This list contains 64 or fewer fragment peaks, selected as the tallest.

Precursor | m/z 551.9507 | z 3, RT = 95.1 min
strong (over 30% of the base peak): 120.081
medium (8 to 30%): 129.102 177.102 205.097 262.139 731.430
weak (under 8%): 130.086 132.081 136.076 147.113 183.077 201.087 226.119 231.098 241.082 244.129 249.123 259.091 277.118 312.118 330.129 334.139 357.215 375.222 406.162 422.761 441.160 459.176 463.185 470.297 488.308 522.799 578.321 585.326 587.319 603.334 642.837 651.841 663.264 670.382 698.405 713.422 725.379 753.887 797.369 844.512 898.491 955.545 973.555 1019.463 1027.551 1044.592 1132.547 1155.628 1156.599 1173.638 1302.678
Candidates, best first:
  FGFEEAEIKDLLDK [99%]
Modified residues: none
Monoisotopic mass: 1652.8298 Da
Error: +0.3 ppm
Intensity explained: 94%
Cleavages seen: 13 of 13
Precursor neutral mass: 1652.830 Da
Annotation:
147.113 → y1 +K
262.139 → y2 +D
375.222 → y3 +L
488.308 → y4 +L
603.334 → y5 +D
731.430 → y6 +K
844.512 → y7 +I
422.761 → y7 2+
973.555 → y8 +E
1044.592 → y9 +A
522.799 → y9 2+
1173.638 → y10 +E
587.319 → y10 2+
1302.678 → y11 +E
651.841 → y11 2+
725.379 → y12 2+ +F
753.887 → y13 2+ +G
205.097 → b2 +FG
129.102 → y1-H2O
130.086 → y1-NH3
244.129 → y2-H2O
357.215 → y3-H2O
470.297 → y4-H2O
585.326 → y5-H2O
713.422 → y6-H2O
955.545 → y8-H2O
1155.628 → y10-H2O
1156.599 → y10-NH3
578.321 → y10-H2O 2+
642.837 → y11-H2O 2+
177.102 → a2
183.077 → internal EA-H2O
201.087 → internal EA
231.098 → internal EE-CO
241.082 → internal EE-H2O
249.123 → internal FE-CO
259.091 → internal EE
277.118 → internal FE
312.118 → internal EEA-H2O
330.129 → internal EEA
334.139 → internal GFE
406.162 → internal FEE
463.185 → internal GFEE
120.081 → immonium F

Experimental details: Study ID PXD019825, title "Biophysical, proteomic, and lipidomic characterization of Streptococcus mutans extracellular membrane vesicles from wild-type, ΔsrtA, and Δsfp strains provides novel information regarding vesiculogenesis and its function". The sample derives from Streptococcus mutans serotype C. The sample: material: cytoplasmic membrane; medium: Terleckyj defined medium; genotype: srtA deletion. enzyme=trypsin. The measurements were made on Q Exactive HF.